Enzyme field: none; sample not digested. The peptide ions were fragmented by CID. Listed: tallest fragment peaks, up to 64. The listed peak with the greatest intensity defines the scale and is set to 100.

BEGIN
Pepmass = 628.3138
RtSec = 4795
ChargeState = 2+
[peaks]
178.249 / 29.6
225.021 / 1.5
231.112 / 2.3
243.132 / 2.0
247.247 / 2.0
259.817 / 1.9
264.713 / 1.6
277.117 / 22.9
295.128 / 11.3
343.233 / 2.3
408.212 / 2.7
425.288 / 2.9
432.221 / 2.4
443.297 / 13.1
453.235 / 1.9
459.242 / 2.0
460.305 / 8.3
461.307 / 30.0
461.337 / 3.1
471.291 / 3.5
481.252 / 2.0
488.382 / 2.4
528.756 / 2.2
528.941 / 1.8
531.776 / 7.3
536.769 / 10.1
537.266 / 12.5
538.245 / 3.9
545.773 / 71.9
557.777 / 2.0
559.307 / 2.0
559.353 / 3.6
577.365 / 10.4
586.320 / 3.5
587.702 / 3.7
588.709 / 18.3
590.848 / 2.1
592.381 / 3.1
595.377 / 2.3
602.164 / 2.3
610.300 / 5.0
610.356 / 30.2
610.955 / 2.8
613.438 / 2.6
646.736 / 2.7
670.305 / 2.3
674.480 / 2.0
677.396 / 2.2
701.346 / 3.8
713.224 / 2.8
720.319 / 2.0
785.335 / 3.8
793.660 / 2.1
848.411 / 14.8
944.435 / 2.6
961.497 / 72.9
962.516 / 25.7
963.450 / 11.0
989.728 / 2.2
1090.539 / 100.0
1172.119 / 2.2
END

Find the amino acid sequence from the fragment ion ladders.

The precursor's neutral mass is 1254.613 Da, given m/z 628.3138 and charge 2+.

y fragments, read from the C-terminus, starting with one water and one proton (19.018):
y2 295.128: +276.110 = a gap that may be E + F (this step gives no order)
y3 408.212: +113.084 = L/I
y5 670.305: +262.093 = a gap that may be D + F, or M + M (this step gives no order)
y6 785.335: +115.030 = D
From the last y ion to the intact peptide (MH+): 470.29 = a gap, not read here

b series, read from the N-terminus, beginning at a proton (1.007):
b 343.233: +342.226 = a gap, not read here
b 471.291: +128.058 = Q
b 586.320: +115.029 = D
b 701.346: +115.026 = D
b 848.411: +147.065 = F
b 961.497: +113.086 = L/I
b 1090.539: +129.042 = E
MH+ less water exceeds the last b ion by 147.07, corresponding to F

Sequence with mass gaps: <gap 342.226>QDDFLEF. L is written for L/I.

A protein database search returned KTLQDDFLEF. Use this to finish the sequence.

The gap of 342.226 is KTL, calculated 342.227.
Total: 1254.613 Da calculated, 1254.613 Da from the precursor.

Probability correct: 0.99
Peak annotations:
b9+: 1090.539
b8+: 961.497
b9++: 545.773
y2-H2O+: 277.117
b7+: 848.411
a4+: 443.297
y4-H2O+: 537.266
y2+: 295.128
b9-H2O++: 536.769
y6+: 785.335
b6+: 701.346
b5+: 586.320
b4+: 471.291
y3+: 408.212
y5+: 670.305
b3+: 343.233
int(LE): 243.132
b8++: 481.252